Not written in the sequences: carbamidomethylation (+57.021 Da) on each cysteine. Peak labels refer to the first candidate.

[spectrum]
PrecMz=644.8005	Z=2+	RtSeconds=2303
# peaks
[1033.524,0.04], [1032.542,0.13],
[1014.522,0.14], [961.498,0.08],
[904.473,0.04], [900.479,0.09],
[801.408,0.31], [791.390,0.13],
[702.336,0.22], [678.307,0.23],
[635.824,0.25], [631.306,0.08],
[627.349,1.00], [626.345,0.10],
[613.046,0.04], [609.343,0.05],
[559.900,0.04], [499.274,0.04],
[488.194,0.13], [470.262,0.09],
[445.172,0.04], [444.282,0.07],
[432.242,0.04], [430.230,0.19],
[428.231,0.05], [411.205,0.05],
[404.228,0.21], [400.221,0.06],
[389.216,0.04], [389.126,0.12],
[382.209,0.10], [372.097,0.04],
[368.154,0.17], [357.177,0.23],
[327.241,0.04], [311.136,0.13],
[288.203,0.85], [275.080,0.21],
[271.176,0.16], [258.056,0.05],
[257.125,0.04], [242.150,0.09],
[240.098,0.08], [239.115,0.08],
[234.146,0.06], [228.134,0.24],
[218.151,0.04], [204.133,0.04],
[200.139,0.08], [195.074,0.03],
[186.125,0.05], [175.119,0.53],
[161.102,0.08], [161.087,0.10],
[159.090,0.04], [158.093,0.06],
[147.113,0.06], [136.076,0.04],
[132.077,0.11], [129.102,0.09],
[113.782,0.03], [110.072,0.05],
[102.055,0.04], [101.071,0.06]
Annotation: 147.11 y1+, 430.23 y4+, 631.31 y6+, 702.34 y7+, 801.41 y8+, 900.48 y9+, 1014.52 y10+, 275.08 b2+, 389.13 b3+, 488.19 b4+, 129.10 y1-H2O+, 258.06 b2-NH3+, 372.10 b3-NH3+
Plausible peptides:
  NCNVVASNPADK (confidence 99%)
Modifications: only the fixed ones; Error: -1.0 ppm; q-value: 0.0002; Observed mass: 1287.586 Da

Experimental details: For digestion, trypsin was used. How were the ions fragmented? By HCD.